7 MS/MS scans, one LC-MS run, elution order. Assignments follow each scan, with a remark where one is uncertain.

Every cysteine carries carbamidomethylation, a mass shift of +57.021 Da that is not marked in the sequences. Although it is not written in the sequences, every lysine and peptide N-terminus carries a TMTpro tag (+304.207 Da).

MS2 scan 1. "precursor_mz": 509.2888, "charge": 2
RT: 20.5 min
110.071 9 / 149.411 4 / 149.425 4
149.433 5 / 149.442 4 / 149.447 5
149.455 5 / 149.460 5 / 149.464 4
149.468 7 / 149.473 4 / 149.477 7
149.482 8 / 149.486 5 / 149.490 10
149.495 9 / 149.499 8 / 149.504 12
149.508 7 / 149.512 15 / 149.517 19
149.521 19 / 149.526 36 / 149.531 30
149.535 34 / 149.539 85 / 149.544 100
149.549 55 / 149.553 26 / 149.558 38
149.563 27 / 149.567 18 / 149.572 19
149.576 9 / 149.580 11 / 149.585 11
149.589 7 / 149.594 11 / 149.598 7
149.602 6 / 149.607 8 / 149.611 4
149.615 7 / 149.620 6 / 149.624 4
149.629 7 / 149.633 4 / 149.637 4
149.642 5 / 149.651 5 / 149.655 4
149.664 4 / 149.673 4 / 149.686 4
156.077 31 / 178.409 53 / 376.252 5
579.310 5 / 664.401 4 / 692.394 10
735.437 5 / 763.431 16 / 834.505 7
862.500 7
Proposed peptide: none found

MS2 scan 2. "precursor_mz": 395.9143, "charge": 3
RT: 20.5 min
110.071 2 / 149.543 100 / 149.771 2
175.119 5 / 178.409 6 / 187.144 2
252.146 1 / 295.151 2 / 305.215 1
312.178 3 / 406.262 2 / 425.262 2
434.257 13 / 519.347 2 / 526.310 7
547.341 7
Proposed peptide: ELITLHR (95%)
Modified residues: only the fixed ones; Backbone bonds with an ion: 6 of 6; Organism: Homo sapiens
Matched peaks:
110.071 2 (imm(H)) / 149.543 100 (unknown) / 149.771 2 (unknown)
175.119 5 (y1) / 178.409 6 (unknown) / 187.144 2 (unknown)
252.146 1 (unknown) / 295.151 2 (y2-NH3) / 305.215 1 (intact tag)
312.178 3 (y2) / 406.262 2 (a1) / 425.262 2 (y3)
434.257 13 (b1) / 519.347 2 (a2) / 526.310 7 (y4)
547.341 7 (b2)

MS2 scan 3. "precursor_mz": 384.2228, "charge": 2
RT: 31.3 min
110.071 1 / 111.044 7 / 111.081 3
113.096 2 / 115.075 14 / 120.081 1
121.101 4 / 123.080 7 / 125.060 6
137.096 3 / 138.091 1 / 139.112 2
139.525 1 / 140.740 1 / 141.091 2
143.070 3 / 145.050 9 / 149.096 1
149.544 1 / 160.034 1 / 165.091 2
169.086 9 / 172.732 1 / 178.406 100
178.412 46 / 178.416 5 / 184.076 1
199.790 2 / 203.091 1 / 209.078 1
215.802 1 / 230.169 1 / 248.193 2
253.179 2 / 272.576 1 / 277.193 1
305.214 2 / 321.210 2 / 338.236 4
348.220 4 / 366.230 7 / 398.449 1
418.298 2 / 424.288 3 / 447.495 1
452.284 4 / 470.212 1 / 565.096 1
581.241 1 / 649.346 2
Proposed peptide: no confident match

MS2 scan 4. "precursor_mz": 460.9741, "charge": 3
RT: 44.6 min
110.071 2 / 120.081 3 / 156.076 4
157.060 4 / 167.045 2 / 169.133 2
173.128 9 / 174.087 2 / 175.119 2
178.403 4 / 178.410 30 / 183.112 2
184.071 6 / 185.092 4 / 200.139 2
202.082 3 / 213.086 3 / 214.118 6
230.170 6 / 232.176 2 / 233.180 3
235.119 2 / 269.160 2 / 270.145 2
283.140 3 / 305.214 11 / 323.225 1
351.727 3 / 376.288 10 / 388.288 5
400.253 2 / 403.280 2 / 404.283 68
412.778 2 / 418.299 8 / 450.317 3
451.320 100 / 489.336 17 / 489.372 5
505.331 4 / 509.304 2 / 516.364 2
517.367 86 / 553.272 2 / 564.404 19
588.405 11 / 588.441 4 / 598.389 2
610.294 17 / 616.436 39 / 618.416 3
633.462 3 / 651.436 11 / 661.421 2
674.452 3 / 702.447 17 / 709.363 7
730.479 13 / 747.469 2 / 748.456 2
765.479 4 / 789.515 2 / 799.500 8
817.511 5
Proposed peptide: VIVNSLK (90%)
Modified residues: only the fixed ones; Backbone bonds with an ion: 6 of 6; Organism: Homo sapiens
Matched peaks:
110.071 2 (unknown) / 120.081 3 (unknown) / 156.076 4 (unknown)
157.060 4 (unknown) / 167.045 2 (unknown) / 169.133 2 (unknown)
173.128 9 (unknown) / 174.087 2 (internal NS-CO) / 175.119 2 (unknown)
178.403 4 (unknown) / 178.410 30 (unknown) / 183.112 2 (unknown)
184.071 6 (internal NS-H2O) / 185.092 4 (unknown) / 200.139 2 (unknown)
202.082 3 (internal NS) / 213.086 3 (unknown) / 214.118 6 (internal VN)
230.170 6 (unknown) / 232.176 2 (unknown) / 233.180 3 (unknown)
235.119 2 (unknown) / 269.160 2 (unknown) / 270.145 2 (unknown)
283.140 3 (unknown) / 305.214 11 (intact tag) / 323.225 1 (unknown)
351.727 3 (unknown) / 376.288 10 (a1) / 388.288 5 (unknown)
400.253 2 (unknown) / 403.280 2 (unknown) / 404.283 68 (b1)
412.778 2 (unknown) / 418.299 8 (unknown) / 450.317 3 (unknown)
451.320 100 (y1) / 489.336 17 (unknown) / 489.372 5 (a2)
505.331 4 (unknown) / 509.304 2 (unknown) / 516.364 2 (unknown)
517.367 86 (b2) / 553.272 2 (unknown) / 564.404 19 (y2)
588.405 11 (unknown) / 588.441 4 (a3) / 598.389 2 (unknown)
610.294 17 (unknown) / 616.436 39 (b3) / 618.416 3 (unknown)
633.462 3 (unknown) / 651.436 11 (y3) / 661.421 2 (unknown)
674.452 3 (unknown) / 702.447 17 (unknown) / 709.363 7 (unknown)
730.479 13 (b4) / 747.469 2 (y4-H2O) / 748.456 2 (y4-NH3)
765.479 4 (y4) / 789.515 2 (a5) / 799.500 8 (b5-H2O)
817.511 5 (b5)

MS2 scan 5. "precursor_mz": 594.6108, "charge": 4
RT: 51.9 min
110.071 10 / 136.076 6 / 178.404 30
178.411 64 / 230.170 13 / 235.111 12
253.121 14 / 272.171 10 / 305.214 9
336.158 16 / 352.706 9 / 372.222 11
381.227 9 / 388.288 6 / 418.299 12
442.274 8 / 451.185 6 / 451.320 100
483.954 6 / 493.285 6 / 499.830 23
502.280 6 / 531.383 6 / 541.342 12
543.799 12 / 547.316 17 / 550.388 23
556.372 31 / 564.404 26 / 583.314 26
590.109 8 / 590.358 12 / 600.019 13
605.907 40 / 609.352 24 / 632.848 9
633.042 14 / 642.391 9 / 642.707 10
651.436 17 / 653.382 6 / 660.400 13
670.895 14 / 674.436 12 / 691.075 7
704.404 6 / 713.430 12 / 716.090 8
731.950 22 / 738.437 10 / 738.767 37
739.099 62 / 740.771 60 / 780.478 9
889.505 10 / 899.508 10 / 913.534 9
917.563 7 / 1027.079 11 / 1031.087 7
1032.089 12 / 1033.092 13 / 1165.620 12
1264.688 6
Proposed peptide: no peptide assigned

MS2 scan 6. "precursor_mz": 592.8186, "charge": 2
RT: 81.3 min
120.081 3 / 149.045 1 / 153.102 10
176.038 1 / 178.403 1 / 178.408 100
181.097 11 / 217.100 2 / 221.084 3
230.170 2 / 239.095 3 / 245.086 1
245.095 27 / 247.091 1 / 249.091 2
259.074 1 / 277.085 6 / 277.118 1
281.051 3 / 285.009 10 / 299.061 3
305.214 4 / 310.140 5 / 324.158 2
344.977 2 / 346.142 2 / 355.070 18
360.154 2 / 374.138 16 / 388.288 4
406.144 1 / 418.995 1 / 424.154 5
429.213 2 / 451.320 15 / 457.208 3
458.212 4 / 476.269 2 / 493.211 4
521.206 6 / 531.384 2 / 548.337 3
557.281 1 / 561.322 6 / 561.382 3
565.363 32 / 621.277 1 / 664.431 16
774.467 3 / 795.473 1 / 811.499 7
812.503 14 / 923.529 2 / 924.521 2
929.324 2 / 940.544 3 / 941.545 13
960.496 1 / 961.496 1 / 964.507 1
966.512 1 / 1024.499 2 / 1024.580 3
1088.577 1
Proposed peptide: no peptide assigned

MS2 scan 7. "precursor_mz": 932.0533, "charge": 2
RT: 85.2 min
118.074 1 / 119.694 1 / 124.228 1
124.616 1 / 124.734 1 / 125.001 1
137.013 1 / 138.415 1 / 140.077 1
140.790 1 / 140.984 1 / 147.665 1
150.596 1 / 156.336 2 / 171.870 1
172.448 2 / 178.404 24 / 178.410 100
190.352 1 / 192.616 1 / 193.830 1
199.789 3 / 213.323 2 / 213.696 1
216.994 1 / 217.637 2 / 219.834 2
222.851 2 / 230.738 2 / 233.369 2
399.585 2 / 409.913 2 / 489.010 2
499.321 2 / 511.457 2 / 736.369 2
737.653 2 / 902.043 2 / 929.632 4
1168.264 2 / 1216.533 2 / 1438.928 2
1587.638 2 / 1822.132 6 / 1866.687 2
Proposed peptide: no confident match

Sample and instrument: Origin (species): Homo sapiens. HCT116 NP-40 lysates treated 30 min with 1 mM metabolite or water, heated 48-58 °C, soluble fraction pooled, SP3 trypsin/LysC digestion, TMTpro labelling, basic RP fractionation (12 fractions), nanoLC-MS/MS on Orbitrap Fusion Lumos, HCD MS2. Digestion enzyme: trypsin. Setup: Orbitrap Fusion Lumos, HCD.